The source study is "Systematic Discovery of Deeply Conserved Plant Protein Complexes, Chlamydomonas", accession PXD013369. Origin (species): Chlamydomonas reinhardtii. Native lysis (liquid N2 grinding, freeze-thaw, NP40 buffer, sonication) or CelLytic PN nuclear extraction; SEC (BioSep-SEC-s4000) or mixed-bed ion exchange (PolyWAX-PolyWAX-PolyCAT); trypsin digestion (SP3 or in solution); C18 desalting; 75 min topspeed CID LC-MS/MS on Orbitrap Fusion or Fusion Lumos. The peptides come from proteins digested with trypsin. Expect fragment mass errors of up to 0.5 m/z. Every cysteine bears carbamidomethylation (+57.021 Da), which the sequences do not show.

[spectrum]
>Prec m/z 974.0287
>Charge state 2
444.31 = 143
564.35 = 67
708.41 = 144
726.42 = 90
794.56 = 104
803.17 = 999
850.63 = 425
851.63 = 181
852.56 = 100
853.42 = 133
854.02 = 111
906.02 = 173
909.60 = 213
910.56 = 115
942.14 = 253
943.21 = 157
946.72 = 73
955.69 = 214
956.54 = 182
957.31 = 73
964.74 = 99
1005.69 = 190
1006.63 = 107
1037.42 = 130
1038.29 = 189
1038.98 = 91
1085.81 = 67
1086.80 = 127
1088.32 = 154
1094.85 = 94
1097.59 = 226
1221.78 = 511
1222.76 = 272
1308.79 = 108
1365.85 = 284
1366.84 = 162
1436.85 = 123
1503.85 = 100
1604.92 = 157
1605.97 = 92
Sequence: AGLTPAAGSPCNPPLVGLVR (confidence 99%)
Calculated monoisotopic mass: 1946.0408 Da; Precursor error: +1.1 ppm; Explained intensity: 59%; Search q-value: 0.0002; Species: Chlamydomonas reinhardtii; Observed mass: 1946.043 Da
Fragment matches:
444.31 → y4
850.63 → y8
964.74 → y9
1221.78 → y11
1308.79 → y12
1365.85 → y13
1436.85 → y14
1604.92 → y16
803.17 → y16(2+)
726.42 → b9
1097.59 → b12
1503.85 → b16
946.72 → y9-H2O
564.35 → b7-H2O
708.41 → b9-H2O
851.63 → y8 isotope
1222.76 → y11 isotope
1366.84 → y13 isotope
1605.97 → y16 isotope